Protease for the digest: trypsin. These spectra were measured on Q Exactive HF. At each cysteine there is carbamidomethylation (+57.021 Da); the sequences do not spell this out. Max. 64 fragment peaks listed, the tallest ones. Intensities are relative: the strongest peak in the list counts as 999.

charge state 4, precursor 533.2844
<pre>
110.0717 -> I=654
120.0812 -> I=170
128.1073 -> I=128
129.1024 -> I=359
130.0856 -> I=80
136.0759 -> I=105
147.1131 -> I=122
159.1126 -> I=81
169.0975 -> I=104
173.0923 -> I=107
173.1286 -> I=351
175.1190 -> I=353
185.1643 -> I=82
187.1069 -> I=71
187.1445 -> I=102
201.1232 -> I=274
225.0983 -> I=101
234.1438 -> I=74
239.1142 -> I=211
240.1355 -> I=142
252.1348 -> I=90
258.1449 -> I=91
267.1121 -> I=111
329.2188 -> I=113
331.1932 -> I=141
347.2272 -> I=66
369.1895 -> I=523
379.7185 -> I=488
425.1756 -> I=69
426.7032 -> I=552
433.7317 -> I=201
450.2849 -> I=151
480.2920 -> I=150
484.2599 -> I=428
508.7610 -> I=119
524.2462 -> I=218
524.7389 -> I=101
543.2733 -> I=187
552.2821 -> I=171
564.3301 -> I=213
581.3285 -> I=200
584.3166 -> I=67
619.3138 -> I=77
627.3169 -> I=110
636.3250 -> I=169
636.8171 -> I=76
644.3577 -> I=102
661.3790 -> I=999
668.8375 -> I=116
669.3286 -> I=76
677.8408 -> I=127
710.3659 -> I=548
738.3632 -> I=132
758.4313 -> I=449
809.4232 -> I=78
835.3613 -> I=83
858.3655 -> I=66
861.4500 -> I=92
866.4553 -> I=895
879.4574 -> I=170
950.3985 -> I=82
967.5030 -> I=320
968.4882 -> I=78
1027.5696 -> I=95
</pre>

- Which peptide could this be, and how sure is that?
    HTGEVILEHSPATPPNFKR (confidence 99%)

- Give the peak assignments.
  - H immonium, 110.0717
- F immonium, 120.0812
- int. PA, 169.0975
- int. AT, 173.0923
- y1, 175.1190
- int. HS, 225.0983
- b2, 239.1142
- y5 2+, 331.1932
- y6 2+, 379.7185
- b4, 425.1756
- y3, 450.2849
- b9 2+, 508.7610
- b5, 524.2462
- b10-H2O 2+, 543.2733
- b10 2+, 552.2821
- y4, 564.3301
- int. PPNFK, 584.3166
- b6-H2O, 619.3138
- b12-H2O 2+, 627.3169
- b12 2+, 636.3250
- y5-NH3, 644.3577
- y5, 661.3790
- b13-H2O 2+, 677.8408
- y6, 758.4313
- b8-H2O, 861.4500
- b8, 879.4574
- y9, 1027.5696

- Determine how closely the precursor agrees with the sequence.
  Expected m/z 533.2827; deviation +3.1 ppm.

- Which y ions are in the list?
  y1, y3, y4, y5, y6 and y9.